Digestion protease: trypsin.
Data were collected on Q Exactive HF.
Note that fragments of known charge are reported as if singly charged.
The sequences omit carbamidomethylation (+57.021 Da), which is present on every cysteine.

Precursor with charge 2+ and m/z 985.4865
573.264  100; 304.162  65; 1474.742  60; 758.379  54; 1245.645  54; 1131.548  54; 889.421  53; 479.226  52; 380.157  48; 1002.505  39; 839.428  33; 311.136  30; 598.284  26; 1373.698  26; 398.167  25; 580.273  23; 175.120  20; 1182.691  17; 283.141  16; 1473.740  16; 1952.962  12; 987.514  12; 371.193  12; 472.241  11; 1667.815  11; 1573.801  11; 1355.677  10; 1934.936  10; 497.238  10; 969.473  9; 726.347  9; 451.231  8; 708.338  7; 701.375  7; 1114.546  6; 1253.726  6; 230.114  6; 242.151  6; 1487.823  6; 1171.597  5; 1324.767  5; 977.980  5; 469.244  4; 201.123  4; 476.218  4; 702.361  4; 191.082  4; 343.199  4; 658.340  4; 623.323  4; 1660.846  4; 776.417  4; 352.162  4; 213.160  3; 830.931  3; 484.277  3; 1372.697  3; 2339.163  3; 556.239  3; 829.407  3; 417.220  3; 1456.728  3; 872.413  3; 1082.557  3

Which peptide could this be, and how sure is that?
(-17.03)-QGAASVTQLEIMGKPGDER [very strong]

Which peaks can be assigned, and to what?
y5 573.264, y2 304.162, y7 758.379, y10 1131.548, y8 889.421, b6-18 479.226, b5-18 380.157, y9 1002.505, b9 839.428, b4 311.136, b7 598.284, b5 398.167, b7-18 580.273, y1 175.120, a4 283.141, y13 1473.740, internal QLE 371.193, internal TQLE 472.241, y12-17 1355.677, b6 497.238, b8 726.347, b8-18 708.338, internal TQ 230.114, internal QL 242.151, a6 469.244, internal VT 201.123, internal TQL 343.199, internal QLEI 484.277, y12 1372.697, y5-17 556.239

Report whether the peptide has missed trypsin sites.
None were missed.

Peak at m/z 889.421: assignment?
The peak at m/z 889.421 is y8: the last 8 residues (MGKPGDER), charge 1+.

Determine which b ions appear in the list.
b4, b5, b6, b7, b8 and b9.